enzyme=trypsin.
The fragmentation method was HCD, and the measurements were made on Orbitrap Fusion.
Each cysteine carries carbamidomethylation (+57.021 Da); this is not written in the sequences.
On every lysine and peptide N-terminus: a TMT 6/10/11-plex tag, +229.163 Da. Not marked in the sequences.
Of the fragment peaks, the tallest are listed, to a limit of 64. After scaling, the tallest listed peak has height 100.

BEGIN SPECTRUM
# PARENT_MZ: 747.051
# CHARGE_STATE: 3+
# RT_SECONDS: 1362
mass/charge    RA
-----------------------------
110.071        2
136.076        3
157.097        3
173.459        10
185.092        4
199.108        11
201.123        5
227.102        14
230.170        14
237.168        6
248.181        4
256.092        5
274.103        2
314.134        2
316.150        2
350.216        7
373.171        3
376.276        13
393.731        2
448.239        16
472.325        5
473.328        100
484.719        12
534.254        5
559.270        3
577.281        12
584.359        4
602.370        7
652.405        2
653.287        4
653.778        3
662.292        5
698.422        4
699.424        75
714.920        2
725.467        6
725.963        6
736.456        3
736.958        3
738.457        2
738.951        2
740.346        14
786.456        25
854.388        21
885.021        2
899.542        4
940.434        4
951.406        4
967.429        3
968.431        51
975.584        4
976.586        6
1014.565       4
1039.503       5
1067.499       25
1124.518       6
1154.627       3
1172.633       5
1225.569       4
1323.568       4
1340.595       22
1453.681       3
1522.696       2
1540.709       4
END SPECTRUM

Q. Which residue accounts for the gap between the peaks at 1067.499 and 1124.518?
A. Between the peaks lies a gap of 57.019, matching glycine (G), for which the residue mass is 57.021.

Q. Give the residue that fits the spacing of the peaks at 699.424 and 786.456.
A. The residue matching the gap of 87.032 is serine (S), residue mass 87.032.

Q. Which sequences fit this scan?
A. {"W(diox)EYNNVGTDLSPEPK": "very likely"}

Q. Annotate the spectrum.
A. 136.076 is imm Y, 157.097 is internal VG, 185.092 is internal SP, 199.108 is internal PE-CO, 201.123 is internal LS, 227.102 is internal PE, 230.170 is intact tag, 237.168 is y2(2+), 256.092 is internal GTD-H2O, 274.103 is internal GTD, 314.134 is internal SPE, 316.150 is internal DLS, 350.216 is y4(2+), 373.171 is internal VGTD, 376.276 is y1, 393.731 is y5(2+), 448.239 is b1, 473.328 is y2, 559.270 is b2-H2O, 577.281 is b2, 584.359 is y3-H2O, 602.370 is y3, 699.424 is y4, 740.346 is b3, 786.456 is y5, 854.388 is b4, 899.542 is y6, 940.434 is a5, 951.406 is b5-NH3, 968.431 is b5, 1014.565 is y7, 1039.503 is a6, 1067.499 is b6, 1124.518 is b7, 1154.627 is y9-H2O, 1172.633 is y9, 1225.569 is b8, 1323.568 is b9-NH3, 1340.595 is b9, 1453.681 is b10, 1522.696 is b11-H2O, 1540.709 is b11